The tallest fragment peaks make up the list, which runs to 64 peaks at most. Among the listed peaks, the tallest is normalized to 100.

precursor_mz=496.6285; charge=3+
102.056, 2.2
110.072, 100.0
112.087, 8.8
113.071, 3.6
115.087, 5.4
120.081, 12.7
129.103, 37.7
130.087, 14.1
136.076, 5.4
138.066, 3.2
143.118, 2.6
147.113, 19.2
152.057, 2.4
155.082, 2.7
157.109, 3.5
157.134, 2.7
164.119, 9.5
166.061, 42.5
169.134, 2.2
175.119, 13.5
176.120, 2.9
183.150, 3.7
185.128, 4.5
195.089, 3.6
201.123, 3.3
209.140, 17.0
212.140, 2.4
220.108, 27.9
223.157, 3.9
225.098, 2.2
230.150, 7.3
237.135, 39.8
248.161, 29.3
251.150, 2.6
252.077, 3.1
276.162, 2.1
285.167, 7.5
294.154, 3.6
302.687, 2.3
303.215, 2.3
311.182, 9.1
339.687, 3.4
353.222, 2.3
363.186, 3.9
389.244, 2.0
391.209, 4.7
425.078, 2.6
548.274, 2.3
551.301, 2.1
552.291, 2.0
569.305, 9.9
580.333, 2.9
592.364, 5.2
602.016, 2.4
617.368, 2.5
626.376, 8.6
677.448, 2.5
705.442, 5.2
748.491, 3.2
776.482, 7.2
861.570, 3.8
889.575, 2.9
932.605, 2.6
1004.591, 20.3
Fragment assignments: 110.072 (H immonium), 237.135 (b2), 129.103 (y1-H2O), 248.161 (y2), 147.113 (y1), 209.140 (a2), 130.087 (y1-NH3), 311.182 (PGR internal), 112.087 (R-NH3 immonium), 626.376 (y12^2), 230.150 (y2-H2O), 391.209 (b4), 185.128 (IA internal), 363.186 (y3), 155.082 (PG internal), 157.134 (IA-CO internal), 617.368 (y12-H2O^2)
Plausible peptides:
1. VHPGRPIAIALDTK | 0.90
Modifications: none
Molecular formula: C67H114N20O18
Calculated mass: 1486.8620 Da
Precursor error: +1.1 ppm
Matched intensity: 54%
Backbone bonds with an ion: 5 of 13
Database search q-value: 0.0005
Source protein: Pyruvate kinase (ace-8, Q7RVA8)
Protein's organism: Neurospora crassa
Observed mass: 1486.864 Da
Stretches of unproven order: V1-H2, P3-G4, R5-L11

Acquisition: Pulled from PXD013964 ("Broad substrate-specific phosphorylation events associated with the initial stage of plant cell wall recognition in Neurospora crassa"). The sample was prepared from Neurospora crassa. Experimental condition: strain: FGSC 2489; genotype: wild type; medium: Vogel's salts, pre-grown on 2% sucrose; treatment: D-xylose; dose: 2 mM; time: 2 minute; extract: IMAC phosphopeptide enrichment. Proteolysis: trypsin. Measurements were performed with Q Exactive as the instrument.